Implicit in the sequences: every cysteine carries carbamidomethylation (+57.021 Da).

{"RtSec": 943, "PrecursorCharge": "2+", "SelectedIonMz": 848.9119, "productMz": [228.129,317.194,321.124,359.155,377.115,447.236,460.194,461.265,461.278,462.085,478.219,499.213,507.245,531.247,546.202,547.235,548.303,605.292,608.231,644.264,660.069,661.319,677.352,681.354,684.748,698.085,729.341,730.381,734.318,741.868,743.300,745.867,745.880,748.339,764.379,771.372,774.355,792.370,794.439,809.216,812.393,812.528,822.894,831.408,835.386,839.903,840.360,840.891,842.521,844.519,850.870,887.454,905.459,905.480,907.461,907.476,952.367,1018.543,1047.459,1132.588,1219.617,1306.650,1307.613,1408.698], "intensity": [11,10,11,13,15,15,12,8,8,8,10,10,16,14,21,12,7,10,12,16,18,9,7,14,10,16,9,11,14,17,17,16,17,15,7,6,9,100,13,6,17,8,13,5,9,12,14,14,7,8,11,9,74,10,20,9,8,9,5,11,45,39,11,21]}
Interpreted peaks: 461.278 (y4), 548.303 (y5), 677.352 (y6), 1018.543 (y9), 1132.588 (y10), 1219.617 (y11), 1306.650 (y12), 478.219 (b5), 792.370 (b8), 905.459 (b9), 745.867 (y14-H2O++), 547.235 (b6-H2O), 774.355 (b8-H2O), 887.454 (b9-H2O), 764.379 (a8), 839.903 (prec-H2O++)
Plausible peptides:
1) STTTSSNIIDESSNIK, 99%
Modified residues: none; Formula: C68H117N19O31; Monoisotopic mass: 1695.8163 Da; Precursor error: -4.1 ppm; Bond coverage: 9 of 15; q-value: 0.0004; From protein: Reticulon-like protein (DAPK24_005350, A0AAV5QXS0); Position in protein: 248-263; Species: Pichia kluyveri; Measured neutral mass: 1695.809 Da

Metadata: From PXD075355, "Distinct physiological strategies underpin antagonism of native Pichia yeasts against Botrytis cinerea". The study covers Pichia kudriavzevii and Pichia kluyveri. Experimental condition: material: cells from culture; treatment: mono-culture. Protease used: trypsin. Recorded on timsTOF Pro.